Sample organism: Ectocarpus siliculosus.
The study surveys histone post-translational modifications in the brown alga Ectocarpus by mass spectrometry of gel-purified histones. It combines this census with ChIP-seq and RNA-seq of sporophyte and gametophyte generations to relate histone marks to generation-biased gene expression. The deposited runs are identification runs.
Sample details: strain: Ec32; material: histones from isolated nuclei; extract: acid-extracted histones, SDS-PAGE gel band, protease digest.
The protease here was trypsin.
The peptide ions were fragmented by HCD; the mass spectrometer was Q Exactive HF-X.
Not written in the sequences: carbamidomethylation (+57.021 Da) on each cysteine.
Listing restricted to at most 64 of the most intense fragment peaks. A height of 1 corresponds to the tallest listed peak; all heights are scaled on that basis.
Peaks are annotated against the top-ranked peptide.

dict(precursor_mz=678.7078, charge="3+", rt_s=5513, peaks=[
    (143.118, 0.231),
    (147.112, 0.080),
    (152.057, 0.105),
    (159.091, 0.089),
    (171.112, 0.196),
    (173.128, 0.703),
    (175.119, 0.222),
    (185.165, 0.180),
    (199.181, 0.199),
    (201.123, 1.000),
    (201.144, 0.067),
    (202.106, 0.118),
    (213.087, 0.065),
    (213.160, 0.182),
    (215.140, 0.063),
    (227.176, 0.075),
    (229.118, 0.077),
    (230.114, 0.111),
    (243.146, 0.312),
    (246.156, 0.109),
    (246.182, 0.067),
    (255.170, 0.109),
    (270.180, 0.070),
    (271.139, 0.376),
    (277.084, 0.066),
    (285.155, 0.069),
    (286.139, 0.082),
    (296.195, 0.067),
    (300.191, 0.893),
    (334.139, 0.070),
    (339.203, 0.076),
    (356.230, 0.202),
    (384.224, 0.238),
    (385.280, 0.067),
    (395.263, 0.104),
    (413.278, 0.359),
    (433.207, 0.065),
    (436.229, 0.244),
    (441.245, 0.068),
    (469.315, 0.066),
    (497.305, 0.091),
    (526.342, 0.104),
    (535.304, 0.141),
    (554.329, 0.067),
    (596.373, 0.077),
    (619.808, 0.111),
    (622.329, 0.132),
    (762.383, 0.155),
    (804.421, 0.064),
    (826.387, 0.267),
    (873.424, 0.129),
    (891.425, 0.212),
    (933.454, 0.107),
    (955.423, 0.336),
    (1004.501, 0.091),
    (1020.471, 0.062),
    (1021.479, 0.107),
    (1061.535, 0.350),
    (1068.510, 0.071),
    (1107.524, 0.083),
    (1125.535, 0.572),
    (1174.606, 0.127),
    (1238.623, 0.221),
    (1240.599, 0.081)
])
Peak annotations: {"int. IG-CO": 143.118, "Imm-W": 159.091, "int. IG": 171.112, "a2": 173.128, "y1": 175.119, "int. LV-CO": 185.165, "int. LI-CO": 199.181, "b2": 201.123, "int. LV": 213.160, "int. LI": 227.176, "y2": 246.156, "int. GVI": 270.180, "int. GGGV": 271.139, "int. EM[+15.9949]": 277.084, "int. IGGG": 285.155, "b3": 300.191, "a4": 385.280, "b4-H2O": 395.263, "b4": 413.278, "y3": 436.229, "y4": 535.304, "y11²⁺": 619.808, "y5": 622.329, "y7-CH4SO": 762.383, "y7": 826.387, "y8": 955.423, "y10-CH4SO": 1061.535, "y9": 1068.510, "y10-H2O": 1107.524, "y10": 1125.535, "y11": 1238.623}
Best candidate: SLVLIGGGVIGLEM[+15.9949]GSVW[+3.9949]AR
Confidence: strong
Formula: C90H152N24O27S; Mass error: +1.8 ppm; Explained intensity: 70%; Bond coverage: 13 of 19; From protein: Dihydrolipoyl dehydrogenase (GCSL, D8LBF4); Protein positions: 211-230; Taxon: Ectocarpus siliculosus; Observed mass: 2033.102 Da; Stretches of unproven order: S1-L2, I5-V9, M14-G15